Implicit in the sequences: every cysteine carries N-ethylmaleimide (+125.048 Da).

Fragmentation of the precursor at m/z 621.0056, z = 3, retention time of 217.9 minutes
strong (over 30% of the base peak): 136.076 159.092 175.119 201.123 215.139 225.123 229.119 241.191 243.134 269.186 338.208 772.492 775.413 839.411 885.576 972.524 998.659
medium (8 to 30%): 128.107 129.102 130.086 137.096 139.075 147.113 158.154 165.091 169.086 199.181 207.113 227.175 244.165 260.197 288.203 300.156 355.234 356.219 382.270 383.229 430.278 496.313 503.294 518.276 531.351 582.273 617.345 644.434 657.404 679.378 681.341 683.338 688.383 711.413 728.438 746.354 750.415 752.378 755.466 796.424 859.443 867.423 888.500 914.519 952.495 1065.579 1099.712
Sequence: DLANPTALLLSAVM(+15.99)M(+15.99)LR (confidence 0.90)
Chemical formula: C80H141N21O25S2 | Intensity explained: 33% | Bonds covered: 11 of 16 | Organism: Drosophila melanogaster | Observed mass: 1859.995 Da | Order taken from the database: D1-L2, N4-A7
Annotation: 175.119: y1; 288.203: y2; 582.273: y4; 681.341: y5; 752.378: y6; 839.411: y7; 952.495: y8; 1065.579: y9; 229.119: b2; 300.156: b3; 683.338: b7; 796.424: b8; 518.276: y4-CH4SO; 617.345: y5-CH4SO; 688.383: y6-CH4SO; 775.413: y7-CH4SO; 888.500: y8-CH4SO; 201.123: a2; 383.229: PTAL internal; 496.313: PTALL internal

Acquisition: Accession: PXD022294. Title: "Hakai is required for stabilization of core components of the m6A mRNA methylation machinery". Origin (species): Drosophila melanogaster. The sample: strain: S2R+; material: cells; genotype: control knockdown (lacZ dsRNA). The digest was prepared with trypsin. Instrument and fragmentation method: Q Exactive Plus, HCD.